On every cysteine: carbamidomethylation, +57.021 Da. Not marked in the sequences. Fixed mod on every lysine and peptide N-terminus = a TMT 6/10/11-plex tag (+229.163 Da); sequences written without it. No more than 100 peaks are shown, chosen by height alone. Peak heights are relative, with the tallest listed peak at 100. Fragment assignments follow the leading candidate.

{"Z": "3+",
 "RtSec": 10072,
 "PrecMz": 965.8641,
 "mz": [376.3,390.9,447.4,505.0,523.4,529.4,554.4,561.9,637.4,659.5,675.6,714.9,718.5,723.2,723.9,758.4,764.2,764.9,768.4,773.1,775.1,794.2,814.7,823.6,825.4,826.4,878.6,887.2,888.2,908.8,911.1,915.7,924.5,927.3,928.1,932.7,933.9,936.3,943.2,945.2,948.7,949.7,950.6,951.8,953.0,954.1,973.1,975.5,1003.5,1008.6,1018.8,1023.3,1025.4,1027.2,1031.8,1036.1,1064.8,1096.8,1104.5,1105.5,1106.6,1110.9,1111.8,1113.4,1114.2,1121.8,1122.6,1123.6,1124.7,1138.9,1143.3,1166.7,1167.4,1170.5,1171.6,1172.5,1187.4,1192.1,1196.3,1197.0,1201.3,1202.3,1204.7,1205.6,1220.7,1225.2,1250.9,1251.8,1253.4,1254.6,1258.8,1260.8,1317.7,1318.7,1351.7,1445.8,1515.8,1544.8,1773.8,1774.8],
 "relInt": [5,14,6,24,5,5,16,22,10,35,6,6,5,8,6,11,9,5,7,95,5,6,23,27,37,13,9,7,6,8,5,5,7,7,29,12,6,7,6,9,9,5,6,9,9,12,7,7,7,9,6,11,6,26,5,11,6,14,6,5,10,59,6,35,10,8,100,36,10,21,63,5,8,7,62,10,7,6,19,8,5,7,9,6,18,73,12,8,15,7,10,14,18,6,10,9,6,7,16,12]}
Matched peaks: 376.3 = y1+ | 523.4 = y2+ | 561.9 = y8++ | 637.4 = y3+ | 659.5 = b10++ | 718.5 = b4+ | 768.4 = y4+ | 773.1 = b12++ | 814.7 = b13-H2O++ | 823.6 = b13++ | 825.4 = y5+ | 826.4 = y5+ M+1 | 878.6 = b14-H2O++ | 924.5 = y6+ | 936.3 = b15++ | 975.5 = b7+ | 1008.6 = y16-H2O++ or y7-NH3+ | 1025.4 = y7+ | 1027.2 = b17-H2O++ | 1036.1 = b17++ | 1064.8 = b18++ | 1104.5 = y8-H2O+ | 1122.6 = y8+ | 1123.6 = y8+ M+1 | 1204.7 = b9+ | 1205.6 = b9+ M+1 | 1220.7 = y20++ | 1250.9 = y9+ | 1260.8 = b21++ | 1317.7 = b10+ | 1318.7 = b10+ M+1 | 1351.7 = y10+ | 1445.8 = b11+ | 1544.8 = b12+ | 1773.8 = b14+ | 1774.8 = b14+ M+1
Match: LLDFGSLS[+27.9949]NLQVTQPTVGMNFK
Confidence: 45%
Runners-up: LLDFGS[+27.9949]LSNLQVTQPTVGMNFK (prob. 40%); other (prob. 15%)
The site of the modification is ambiguous.
Taxon: Homo sapiens

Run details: Sample from Homo sapiens. Recorded for this sample: strain: OCI-AML3; material: cells. Proteolysis: trypsin. Peptide fragmentation: CID. The fragment scans are low resolution (about ±0.5 m/z).